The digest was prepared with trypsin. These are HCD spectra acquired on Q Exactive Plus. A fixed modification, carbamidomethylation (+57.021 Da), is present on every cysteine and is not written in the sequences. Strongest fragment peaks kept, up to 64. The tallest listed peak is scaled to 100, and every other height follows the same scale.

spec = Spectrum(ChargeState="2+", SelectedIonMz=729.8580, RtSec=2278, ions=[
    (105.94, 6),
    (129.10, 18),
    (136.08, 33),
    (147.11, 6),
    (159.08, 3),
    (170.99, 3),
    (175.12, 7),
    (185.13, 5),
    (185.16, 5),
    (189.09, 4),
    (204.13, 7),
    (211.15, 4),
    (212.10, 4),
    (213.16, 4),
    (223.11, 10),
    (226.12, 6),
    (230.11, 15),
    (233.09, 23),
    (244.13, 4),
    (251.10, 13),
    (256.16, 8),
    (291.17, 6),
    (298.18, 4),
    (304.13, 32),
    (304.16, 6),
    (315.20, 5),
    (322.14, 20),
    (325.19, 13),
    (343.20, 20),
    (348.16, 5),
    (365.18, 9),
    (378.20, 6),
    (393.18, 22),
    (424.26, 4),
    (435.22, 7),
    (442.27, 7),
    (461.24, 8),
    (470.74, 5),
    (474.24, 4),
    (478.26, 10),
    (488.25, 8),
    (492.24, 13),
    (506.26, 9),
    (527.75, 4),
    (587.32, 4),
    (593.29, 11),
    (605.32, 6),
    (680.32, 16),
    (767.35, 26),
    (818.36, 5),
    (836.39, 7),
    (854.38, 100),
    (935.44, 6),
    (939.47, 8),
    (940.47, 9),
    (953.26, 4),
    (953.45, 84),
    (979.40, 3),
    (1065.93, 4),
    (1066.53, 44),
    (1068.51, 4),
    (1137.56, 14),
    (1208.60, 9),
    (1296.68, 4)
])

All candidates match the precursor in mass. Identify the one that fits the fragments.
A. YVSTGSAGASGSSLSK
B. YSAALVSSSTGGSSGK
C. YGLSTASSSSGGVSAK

(B)

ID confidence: confident, 99%
Labelled peaks: y1 = 147.11, y2 = 204.13, y3 = 291.17, y4 = 378.20, y5 = 435.22, y6 = 492.24, y7 = 593.29, y8 = 680.32, y9 = 767.35, y10 = 854.38, y11 = 953.45, y12 = 1066.53, y13 = 1137.56, y14 = 1208.60, b2 = 251.10, b3 = 322.14, b4 = 393.18, b5 = 506.26, b6 = 605.32, y1-H2O = 129.10, y6-H2O = 474.24, y11-H2O = 935.44, b2-H2O = 233.09, b3-H2O = 304.13, b5-H2O = 488.25, b6-H2O = 587.32, a2 = 223.11, a4 = 365.18, a5 = 478.26, int SA = 159.08, int AL = 185.13, int LV-CO = 185.16, int ST = 189.09, int SAA-H2O = 212.10, int LV = 213.16, int SAA = 230.11, int AAL = 256.16, int SAAL = 343.20, imm(Y) = 136.08